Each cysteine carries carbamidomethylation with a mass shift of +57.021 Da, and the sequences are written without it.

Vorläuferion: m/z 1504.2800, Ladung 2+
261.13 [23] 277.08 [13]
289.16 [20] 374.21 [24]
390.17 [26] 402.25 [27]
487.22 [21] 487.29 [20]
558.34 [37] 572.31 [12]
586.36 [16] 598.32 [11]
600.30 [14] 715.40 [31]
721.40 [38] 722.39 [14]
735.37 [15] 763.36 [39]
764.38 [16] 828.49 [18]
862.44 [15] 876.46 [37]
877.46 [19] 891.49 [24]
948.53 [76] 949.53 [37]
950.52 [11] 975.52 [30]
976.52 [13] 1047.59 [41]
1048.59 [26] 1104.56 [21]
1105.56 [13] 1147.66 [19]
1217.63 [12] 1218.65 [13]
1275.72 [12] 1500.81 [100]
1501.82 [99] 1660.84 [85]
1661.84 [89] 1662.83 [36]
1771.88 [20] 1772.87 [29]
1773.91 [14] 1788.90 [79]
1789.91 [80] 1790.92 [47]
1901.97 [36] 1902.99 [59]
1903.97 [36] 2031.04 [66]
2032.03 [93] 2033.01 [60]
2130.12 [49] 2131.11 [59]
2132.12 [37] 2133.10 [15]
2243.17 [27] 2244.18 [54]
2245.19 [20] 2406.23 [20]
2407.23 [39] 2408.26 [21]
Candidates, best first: unidentified

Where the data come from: Species: Homo sapiens. The sample: strain: MCF7; material: exosomes. Spectra were acquired on Q Exactive. Fragments were measured at unit resolution, so match them within 0.5 m/z.